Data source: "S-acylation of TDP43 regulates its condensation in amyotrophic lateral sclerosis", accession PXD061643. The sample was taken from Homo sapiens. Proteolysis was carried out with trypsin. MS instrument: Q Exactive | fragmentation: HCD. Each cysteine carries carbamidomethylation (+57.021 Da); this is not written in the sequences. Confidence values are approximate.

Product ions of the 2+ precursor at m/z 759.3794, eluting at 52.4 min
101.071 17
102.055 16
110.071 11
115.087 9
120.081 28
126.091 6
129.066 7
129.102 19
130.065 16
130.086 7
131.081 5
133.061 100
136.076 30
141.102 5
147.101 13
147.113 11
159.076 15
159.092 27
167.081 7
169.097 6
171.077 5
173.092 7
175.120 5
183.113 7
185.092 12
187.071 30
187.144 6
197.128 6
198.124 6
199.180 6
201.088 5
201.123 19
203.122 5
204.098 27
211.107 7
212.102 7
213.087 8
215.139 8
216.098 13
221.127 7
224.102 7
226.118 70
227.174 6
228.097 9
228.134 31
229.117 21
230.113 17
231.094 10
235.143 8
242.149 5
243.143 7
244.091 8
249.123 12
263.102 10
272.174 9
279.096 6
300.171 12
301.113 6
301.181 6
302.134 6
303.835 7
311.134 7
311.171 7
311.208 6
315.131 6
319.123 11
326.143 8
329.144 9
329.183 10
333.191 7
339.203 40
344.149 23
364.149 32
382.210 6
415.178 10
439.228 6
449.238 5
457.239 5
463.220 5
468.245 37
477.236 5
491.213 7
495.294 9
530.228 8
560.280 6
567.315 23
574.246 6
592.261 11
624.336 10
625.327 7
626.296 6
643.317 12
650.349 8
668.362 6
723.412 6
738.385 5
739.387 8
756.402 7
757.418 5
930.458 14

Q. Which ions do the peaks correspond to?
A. 133.061 (y1), 204.098 (y2), 319.123 (y3), 382.210 (b4), 495.294 (b5), 624.336 (b6), 723.412 (b7), 187.071 (y2-NH3), 301.113 (y3-H2O), 415.178 (y4-NH3), 129.102 (a2), 339.203 (int PQI), 344.149 (int DID), 364.149 (int TFD), 463.220 (int VTFD), 468.245 (int PQIE), 477.236 (int EVTF), 491.213 (int FDID), 567.315 (int PQIEV), 668.362 (int PQIEVT), 101.071 (immonium Q), 102.055 (immonium E), 120.081 (immonium F)

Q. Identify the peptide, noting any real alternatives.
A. GVPQIEVTFDIDAN
Reliability: 0.99

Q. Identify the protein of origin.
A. Heat shock-related 70 kDa protein 2 (HSPA2, P54652), residues 473 to 486 (other genes whose proteins hold it: 5).